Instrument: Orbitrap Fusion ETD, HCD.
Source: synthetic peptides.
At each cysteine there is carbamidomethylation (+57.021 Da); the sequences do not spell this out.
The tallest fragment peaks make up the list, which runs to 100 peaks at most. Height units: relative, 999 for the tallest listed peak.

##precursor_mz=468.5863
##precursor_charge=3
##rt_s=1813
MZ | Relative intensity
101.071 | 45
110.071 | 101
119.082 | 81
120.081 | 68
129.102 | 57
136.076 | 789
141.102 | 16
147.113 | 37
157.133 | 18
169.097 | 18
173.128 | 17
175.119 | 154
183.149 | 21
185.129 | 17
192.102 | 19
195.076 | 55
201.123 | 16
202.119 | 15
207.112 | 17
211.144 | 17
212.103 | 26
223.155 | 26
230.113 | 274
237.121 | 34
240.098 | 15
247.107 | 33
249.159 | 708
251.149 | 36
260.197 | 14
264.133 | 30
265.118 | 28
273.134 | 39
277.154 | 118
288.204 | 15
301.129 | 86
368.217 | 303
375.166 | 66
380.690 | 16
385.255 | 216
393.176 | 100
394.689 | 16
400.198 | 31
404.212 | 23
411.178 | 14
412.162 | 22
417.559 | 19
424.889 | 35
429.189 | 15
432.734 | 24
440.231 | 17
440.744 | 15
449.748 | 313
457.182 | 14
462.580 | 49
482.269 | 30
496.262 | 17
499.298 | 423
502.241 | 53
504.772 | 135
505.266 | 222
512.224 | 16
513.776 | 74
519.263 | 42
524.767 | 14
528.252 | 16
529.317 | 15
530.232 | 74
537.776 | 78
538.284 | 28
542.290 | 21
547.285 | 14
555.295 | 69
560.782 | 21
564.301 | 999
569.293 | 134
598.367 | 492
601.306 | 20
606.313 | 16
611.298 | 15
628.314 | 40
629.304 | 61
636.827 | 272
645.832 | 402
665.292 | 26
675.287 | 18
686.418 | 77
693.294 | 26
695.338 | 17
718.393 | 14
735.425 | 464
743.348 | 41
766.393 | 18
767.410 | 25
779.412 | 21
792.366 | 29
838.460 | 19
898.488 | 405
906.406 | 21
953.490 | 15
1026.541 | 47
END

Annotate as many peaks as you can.
- 101.071: imm(Q)
- 110.071: imm(H)
- 136.076: imm(Y)
- 175.119: y1
- 183.149: int. PL-CO
- 202.119: int. TQ-CO
- 211.144: int. PL
- 212.103: int. NP
- 230.113: int. TQ
- 237.121: int. YT-CO
- 247.107: int. YT-H2O
- 249.159: a2
- 265.118: int. YT
- 273.134: int. YH-CO
- 277.154: b2
- 288.204: y2
- 301.129: int. YH
- 368.217: y6++
- 375.166: int. YTQ-H2O
- 385.255: y3
- 393.176: int. YTQ
- 394.689: b6-H2O++
- 400.198: int. YHV
- 429.189: int. QYH
- 449.748: y7++
- 462.580: prec-H2O+++
- 482.269: y4-NH3
- 499.298: y4
- 505.266: y8-NH3++
- 513.776: y8++
- 528.252: int. QYHV
- 530.232: int. TQYH
- 555.295: y9-H2O++
- 564.301: y9++
- 598.367: y5
- 606.313: b10-H2O++
- 636.827: y10-H2O++
- 645.832: y10++
- 718.393: y6-NH3
- 735.425: y6
- 898.488: y7
- 1026.541: y8

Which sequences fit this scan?
LYTQYHVNPLR
Estimated probability: 99%

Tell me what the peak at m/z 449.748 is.
At m/z 449.748: y7++, corresponding to the last 7 residues (YHVNPLR), charge 2+.